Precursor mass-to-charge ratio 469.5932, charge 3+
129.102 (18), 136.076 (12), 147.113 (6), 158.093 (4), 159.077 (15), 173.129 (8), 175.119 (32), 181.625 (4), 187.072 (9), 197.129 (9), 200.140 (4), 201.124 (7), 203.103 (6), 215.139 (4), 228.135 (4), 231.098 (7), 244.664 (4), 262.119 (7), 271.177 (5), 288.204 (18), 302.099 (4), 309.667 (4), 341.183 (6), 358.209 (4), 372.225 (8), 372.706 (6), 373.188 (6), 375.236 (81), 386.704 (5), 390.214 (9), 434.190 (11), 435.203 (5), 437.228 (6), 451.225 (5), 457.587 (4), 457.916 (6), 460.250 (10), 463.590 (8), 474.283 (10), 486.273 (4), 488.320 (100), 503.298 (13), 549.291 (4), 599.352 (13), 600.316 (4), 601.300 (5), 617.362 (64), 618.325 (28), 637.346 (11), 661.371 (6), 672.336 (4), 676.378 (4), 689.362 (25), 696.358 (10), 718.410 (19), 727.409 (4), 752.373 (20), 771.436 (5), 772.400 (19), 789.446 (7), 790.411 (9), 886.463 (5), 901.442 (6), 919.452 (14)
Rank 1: KFNLDATELSIR (0.99)
Mods: none; Calculated mass: 1405.7565 Da; Precursor mass error: +0.9 ppm; Intensity explained: 77%; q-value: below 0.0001; Measured neutral mass: 1405.758 Da
Assignments:
| m/z | ion |
|---|---|
| 158.093 | y1-NH3 |
| 159.077 | int(DA-CO) |
| 173.129 | int(LS-CO) |
| 175.119 | y1 |
| 187.072 | int(DA) |
| 200.140 | int(NL-CO) |
| 201.124 | int(LS) |
| 203.103 | int(TE-CO) |
| 228.135 | int(NL) |
| 231.098 | int(TE) |
| 244.664 | y4^2 |
| 262.119 | int(FN) |
| 271.177 | y2-NH3 |
| 288.204 | y2 |
| 309.667 | b5^2 |
| 358.209 | y3-NH3 |
| 373.188 | b3-NH3 |
| 375.236 | y3 |
| 386.704 | b7-H2O^2 |
| 390.214 | b3 |
| 451.225 | b8-H2O^2 |
| 463.590 | p-H2O^3 |
| 486.273 | b4-NH3 |
| 488.320 | y4 |
| 503.298 | b4 |
| 599.352 | y5-H2O |
| 600.316 | b5-H2O |
| 601.300 | b5-NH3 |
| 617.362 | y5 |
| 618.325 | b5 |
| 661.371 | a6 |
| 672.336 | b6-NH3 |
| 689.362 | b6 |
| 718.410 | y6 |
| 771.436 | y7-H2O |
| 772.400 | b7-H2O |
| 789.446 | y7 |
| 790.411 | b7 |
| 886.463 | y8-H2O |
| 901.442 | b8-H2O |
| 919.452 | b8 |

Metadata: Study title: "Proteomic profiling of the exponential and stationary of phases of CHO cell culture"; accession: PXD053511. The sample analysed here came from Cricetulus griseus. Experimental condition: strain: CHO-K1GS (non-antibody producing); material: cell pellet; medium: CD FortiCHO with 4 mM L-glutamine; treatment: cycloheximide before harvest; dose: 100 µg/ml for 5 min; time: 96 h (exponential phase). Peptides were generated by digestion with trypsin. Spectra were acquired by HCD fragmentation; the instrument was Orbitrap Eclipse.